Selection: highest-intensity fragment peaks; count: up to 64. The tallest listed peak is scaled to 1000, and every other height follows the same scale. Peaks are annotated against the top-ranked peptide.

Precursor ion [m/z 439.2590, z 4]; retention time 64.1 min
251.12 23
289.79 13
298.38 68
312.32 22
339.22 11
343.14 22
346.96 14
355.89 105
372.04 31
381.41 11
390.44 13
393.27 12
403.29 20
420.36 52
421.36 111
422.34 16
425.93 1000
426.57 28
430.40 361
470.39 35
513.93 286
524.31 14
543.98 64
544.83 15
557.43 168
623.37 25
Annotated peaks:
  513.93 y10 2+
  557.43 y11 2+
  355.89 b7-H2O 2+
  470.39 y9 2+
  372.04 y11 3+
  623.37 b6-H2O
Candidates, best first:
- EGLKNVSSGINPIGIKK (confidence 60%)
- something else (confidence 40%)

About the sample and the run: The sample derives from Borreliella burgdorferi. The protease here was trypsin. Data were collected with CID fragmentation on LTQ Orbitrap Velos. Fragment tolerance: 0.5 m/z.